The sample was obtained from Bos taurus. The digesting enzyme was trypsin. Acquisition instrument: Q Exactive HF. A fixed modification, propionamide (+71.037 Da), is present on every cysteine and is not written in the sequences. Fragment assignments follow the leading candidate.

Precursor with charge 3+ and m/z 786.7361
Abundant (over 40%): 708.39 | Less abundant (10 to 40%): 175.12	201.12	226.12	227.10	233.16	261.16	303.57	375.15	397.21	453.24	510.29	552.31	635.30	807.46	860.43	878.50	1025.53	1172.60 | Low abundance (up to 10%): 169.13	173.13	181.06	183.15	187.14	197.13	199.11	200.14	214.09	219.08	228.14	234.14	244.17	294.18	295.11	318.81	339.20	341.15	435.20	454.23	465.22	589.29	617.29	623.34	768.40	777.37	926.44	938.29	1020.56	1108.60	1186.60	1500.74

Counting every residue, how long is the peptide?
Number of residues: 21.

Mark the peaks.
234.14,y2
397.21,y3
199.11,y3++
510.29,y4
708.39,y6
807.46,y7
878.50,y8
1025.53,y9
1172.60,y10
261.16,b2
635.30,b6
860.43,b8
1186.60,b11
1108.60,y10-CH4SO
617.29,b6-H2O
233.16,a2
169.13,internal-VP-CO
173.13,internal-LS-CO
197.13,internal-VP
200.14,internal-IN-CO
201.12,internal-LS
219.08,internal-M[+15.9949]A
226.12,internal-PQ
228.14,internal-IN
295.11,internal-FM[+15.9949]
339.20,internal-PQI
375.15,internal-SSEA
453.24,internal-PQIN
465.22,internal-VFM[+15.9949]A
552.31,internal-PQINV

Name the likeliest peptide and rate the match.
FLSSEAPQINVFM[+15.9949]AVPTIYSK (confidence 99%)